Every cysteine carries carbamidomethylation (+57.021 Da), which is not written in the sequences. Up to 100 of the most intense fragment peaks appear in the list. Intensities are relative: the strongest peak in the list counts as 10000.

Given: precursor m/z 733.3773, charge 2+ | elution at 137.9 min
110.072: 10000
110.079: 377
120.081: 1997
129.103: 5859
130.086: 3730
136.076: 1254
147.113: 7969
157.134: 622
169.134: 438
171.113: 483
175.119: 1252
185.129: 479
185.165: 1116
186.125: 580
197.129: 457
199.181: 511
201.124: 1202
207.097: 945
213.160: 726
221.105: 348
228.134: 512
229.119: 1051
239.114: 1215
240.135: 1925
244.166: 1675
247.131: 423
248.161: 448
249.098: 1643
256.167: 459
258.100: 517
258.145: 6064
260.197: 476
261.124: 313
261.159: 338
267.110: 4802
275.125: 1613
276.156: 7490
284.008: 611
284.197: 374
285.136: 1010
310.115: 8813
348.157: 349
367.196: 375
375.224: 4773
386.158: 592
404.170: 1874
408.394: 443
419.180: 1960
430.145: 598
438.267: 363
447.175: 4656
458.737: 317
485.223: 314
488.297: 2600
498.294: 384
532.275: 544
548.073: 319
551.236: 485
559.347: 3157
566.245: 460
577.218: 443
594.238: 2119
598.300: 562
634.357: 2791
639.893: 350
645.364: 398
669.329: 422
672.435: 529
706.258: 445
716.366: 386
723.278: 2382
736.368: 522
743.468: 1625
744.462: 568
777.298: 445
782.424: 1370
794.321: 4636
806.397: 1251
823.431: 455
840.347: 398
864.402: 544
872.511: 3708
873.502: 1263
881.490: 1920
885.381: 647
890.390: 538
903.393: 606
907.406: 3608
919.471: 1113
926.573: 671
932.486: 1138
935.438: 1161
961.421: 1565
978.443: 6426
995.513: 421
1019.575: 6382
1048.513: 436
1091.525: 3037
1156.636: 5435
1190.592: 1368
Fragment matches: 110.072 is immonium H, 120.081 is immonium F, 129.103 is y1-H2O, 130.086 is y1-NH3, 147.113 is y1, 157.134 is int. AI-CO, 185.129 is int. AI, 185.165 is int. LV-CO, 201.124 is int. VE-CO, 213.160 is int. LV, 229.119 is int. VE, 247.131 is int. HH-CO, 256.167 is int. AIA, 258.145 is y2-H2O, 275.125 is int. HH, 276.156 is y2, 284.197 is int. ALV, 285.136 is int. HF, 310.115 is b2, 348.157 is int. FEA, 375.224 is y3, 419.180 is a3, 447.175 is b3, 551.236 is int. HHFE, 559.347 is y5, 566.245 is a4, 594.238 is b4, 672.435 is y6, 723.278 is b5, 743.468 is y7, 794.321 is b6, 872.511 is y8, 907.406 is b7, 978.443 is b8, 1019.575 is y9, 1091.525 is b9, 1156.636 is y10, 1190.592 is b10
Sequence: (carb)-EHHFEAIALVEK
Match probability: 99%
PTMs: carbamylation on the N-terminus | Molecular formula: C66H100N18O20 | Intensity explained: 69% | Bond coverage: 10 of 11 | Protein: Aflatoxin B1 aldehyde reductase member 2 (AKR7A2, O43488) | Protein's organism: Homo sapiens | Measured neutral mass: 1464.740 Da

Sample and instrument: Species sampled: Homo sapiens. Sample conditions: strain: HEK293T; material: cells; method: Q Exactive, data-dependent MS/MS. The digesting enzyme was trypsin. The experiment used HCD for fragmentation.